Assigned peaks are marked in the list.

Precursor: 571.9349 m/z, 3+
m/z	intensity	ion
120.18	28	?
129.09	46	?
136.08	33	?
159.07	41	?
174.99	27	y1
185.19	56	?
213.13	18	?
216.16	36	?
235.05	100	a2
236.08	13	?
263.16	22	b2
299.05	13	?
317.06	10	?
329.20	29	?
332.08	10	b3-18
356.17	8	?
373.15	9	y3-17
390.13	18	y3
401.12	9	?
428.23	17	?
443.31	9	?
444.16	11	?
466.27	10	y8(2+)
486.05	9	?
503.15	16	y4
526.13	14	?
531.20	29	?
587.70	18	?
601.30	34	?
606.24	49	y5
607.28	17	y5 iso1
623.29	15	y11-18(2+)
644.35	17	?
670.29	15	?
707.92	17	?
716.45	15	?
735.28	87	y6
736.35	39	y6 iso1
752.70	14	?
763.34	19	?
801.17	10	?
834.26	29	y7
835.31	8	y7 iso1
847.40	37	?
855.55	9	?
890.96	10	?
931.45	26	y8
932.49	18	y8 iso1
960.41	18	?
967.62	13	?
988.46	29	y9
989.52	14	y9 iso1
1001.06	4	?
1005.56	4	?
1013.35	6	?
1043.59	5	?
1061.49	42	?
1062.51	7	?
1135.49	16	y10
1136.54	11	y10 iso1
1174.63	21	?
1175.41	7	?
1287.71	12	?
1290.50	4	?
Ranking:
1. DFSTQFGPVECLNTR [0.99]
PTMs: none
Chemical formula: C74H112N20O25S
Precursor mass error: +0.0 ppm
Bond coverage: 10 of 14
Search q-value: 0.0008
Protein match: Pyruvate carboxylase (LOC108715122, A0A1L8GCZ4)
Species: Xenopus laevis
Order not fixed by the main ion series: D1-F2, S3-Q5, N13-T14

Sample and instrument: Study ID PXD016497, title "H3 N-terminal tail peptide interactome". Species of origin: Xenopus laevis. Sample conditions: material: egg extract; extract: biotinylated H3.3 N-terminal tail peptide pull-down, streptavidin beads. Protease used: trypsin. Instrument = Orbitrap Fusion; fragmentation = HCD. MS2 resolution: low (0.5 m/z tolerance).